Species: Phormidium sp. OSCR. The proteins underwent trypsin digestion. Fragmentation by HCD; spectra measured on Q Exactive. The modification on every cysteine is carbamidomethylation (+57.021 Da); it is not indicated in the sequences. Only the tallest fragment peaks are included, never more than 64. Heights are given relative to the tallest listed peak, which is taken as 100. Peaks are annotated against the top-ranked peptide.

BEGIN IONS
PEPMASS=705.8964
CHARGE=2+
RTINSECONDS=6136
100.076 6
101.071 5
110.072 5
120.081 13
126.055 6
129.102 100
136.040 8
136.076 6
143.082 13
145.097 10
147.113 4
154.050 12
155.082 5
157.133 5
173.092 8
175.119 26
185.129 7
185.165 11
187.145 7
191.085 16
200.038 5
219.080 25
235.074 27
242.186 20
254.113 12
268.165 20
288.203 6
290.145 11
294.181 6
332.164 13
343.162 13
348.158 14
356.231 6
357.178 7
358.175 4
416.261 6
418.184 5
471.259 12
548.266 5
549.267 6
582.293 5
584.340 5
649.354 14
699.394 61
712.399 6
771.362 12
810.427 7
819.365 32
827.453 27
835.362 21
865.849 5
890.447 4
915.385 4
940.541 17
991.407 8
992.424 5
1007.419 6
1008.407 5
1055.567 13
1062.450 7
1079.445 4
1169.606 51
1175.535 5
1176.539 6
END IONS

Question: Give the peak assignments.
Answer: 101.071 is Q immonium | 175.119 is y1 | 242.186 is b2 | 288.203 is y2 | 343.162 is NDI internal | 356.231 is b3 | 357.178 is DIQ internal | 416.261 is y3 | 471.259 is b4 | 584.340 is b5 | 649.354 is y10^2 | 699.394 is y5 | 712.399 is b6 | 810.427 is y6-17 | 827.453 is y6 | 940.541 is y7 | 1055.567 is y8 | 1169.606 is y9

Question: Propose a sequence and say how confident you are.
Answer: LKNDIQPWQLR, 99%

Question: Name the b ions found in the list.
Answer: b2, b3, b4, b5 and b6.

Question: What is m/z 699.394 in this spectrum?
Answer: m/z 699.394: y5, the last 5 residues (PWQLR), charge 1+.

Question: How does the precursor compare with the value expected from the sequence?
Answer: The calculated m/z comes out at 705.8962, for an error of +0.2 ppm.

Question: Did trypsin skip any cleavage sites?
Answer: Missed sites: 1, after K2.